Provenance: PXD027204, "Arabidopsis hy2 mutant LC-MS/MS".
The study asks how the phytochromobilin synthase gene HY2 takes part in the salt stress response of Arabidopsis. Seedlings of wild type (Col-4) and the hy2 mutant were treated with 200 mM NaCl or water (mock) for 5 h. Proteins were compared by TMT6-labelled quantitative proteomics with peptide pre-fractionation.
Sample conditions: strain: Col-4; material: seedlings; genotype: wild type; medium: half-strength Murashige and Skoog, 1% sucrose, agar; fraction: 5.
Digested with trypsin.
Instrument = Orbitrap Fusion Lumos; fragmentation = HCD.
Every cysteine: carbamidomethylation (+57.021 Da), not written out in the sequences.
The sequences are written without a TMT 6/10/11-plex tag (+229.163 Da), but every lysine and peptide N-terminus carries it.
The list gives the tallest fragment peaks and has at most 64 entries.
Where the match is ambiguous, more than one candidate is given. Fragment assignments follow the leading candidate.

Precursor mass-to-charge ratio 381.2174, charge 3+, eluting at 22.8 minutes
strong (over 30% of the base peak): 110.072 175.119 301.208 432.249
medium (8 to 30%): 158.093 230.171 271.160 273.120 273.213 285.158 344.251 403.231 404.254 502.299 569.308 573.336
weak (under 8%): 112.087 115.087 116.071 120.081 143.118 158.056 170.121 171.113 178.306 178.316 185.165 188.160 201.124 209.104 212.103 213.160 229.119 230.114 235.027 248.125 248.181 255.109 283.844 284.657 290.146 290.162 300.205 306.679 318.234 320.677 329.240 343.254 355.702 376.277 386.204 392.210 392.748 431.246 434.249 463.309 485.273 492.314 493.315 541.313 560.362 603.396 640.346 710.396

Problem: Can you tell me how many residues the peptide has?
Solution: Residues: 8.

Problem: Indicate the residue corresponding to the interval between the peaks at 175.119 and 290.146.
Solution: The peaks are 115.027 apart, matching aspartate (D) with residue mass 115.027.

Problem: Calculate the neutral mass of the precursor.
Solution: Take the m/z, subtract 1.00728, multiply what remains by 3, and you get 1140.630 Da.

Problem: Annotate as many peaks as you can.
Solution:
mz,ion
175.119,y1
290.146,y2
403.231,y3
502.299,y4
573.336,y5
710.396,y6
355.702,y6^2
301.208,b1
432.249,b2
569.308,b3
285.158,b3^2
640.346,b4
320.677,b4^2
158.093,y1-17
273.120,y2-17
386.204,y3-17
485.273,y4-17
273.213,a1
404.254,a2
541.313,a3
143.118,AV-28 internal
171.113,AV internal
185.165,VI-28 internal
201.124,ID-28 internal
209.104,HA internal
213.160,VI internal
229.119,ID internal
110.072,imm. H
112.087,imm. R-17
230.171,whole tag

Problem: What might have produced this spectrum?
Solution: AMHAVIDR (confidence 99%)